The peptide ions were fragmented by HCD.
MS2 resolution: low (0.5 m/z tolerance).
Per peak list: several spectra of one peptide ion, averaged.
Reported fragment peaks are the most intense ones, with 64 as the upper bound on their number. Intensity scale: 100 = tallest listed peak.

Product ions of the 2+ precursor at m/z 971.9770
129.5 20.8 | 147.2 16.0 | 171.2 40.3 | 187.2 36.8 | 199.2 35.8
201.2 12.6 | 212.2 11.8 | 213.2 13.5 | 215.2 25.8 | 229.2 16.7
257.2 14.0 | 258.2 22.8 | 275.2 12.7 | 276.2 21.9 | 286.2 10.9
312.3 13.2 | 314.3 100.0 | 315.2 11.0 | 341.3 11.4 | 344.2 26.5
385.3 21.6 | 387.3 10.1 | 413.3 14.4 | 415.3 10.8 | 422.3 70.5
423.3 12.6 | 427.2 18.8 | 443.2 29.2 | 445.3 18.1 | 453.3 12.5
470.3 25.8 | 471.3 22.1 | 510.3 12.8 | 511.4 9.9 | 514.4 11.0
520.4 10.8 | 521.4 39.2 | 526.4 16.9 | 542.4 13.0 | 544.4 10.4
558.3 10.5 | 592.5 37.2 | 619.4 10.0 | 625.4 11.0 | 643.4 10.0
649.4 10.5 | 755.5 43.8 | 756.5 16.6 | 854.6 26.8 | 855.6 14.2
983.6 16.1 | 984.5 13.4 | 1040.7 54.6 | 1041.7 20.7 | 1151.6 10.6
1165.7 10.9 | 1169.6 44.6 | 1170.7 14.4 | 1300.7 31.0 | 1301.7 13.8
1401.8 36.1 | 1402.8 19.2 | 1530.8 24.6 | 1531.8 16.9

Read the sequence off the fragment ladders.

The precursor is at m/z 971.9770, its charge is 2+, and its neutral mass is 1941.939 Da.

y ladder, read from the C-terminal end, beginning with water plus a proton (19.018):
y1 147.2: +128.2 = K/Q
y2 275.2: +128.0 = K/Q
y3 422.3: +147.1 = F
y4 521.4: +99.1 = V
y5 592.5: +71.1 = A
y6 755.5: +163.0 = Y
y7 854.6: +99.1 = V
y8 983.6: +129.0 = E
y9 1040.7: +57.1 = G
y10 1169.6: +128.9 = E
y11 1300.7: +131.1 = M
y12 1401.8: +101.1 = T
y13 1530.8: +129.0 = E
Last y -> MH+ (whole peptide): 412.1 = a stretch of undetermined residues

The b ladder begins at 1.007 (a proton) and is read from the N-terminus:
b2 199.2: +198.2 = a gap, perhaps P + T, or V + V
b3 314.3: +115.1 = D
b4 413.3: +99.0 = V
b5 542.4: +129.1 = E
b6 643.4: +101.0 = T

Combined: <198.2>DVETMEGEVYAVF(K/Q)(K/Q). These steps give only the mass of each gap.

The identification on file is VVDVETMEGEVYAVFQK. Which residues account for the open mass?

Gap 198.2 -> VV (198.137)
The peptide's calculated mass is 1941.939 Da.

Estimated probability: 99%
Labelled peaks:
ion	m/z
b3+	314.3
y3+	422.3
y9+	1040.7
y10+	1169.6
y6+	755.5
a2+	171.2
y4+	521.4
y5+	592.5
y12+	1401.8
b2+	199.2
y11+	1300.7
y7+	854.6
y13+	1530.8
y2-NH3+	258.2
a4+	385.3
y9+ isotope	1041.7
y12+ isotope	1402.8
y13+ isotope	1531.8
y8+	983.6
y1+	147.2
b4+	413.3
y7+ isotope	855.6
y2-H2O+	257.2
y11+ isotope	1301.7
b5+	542.4
y2+	275.2
y3+ isotope	423.3
b6-H2O+	625.4
a5+	514.4
a3+	286.2
y10-H2O+	1151.6
b6+	643.4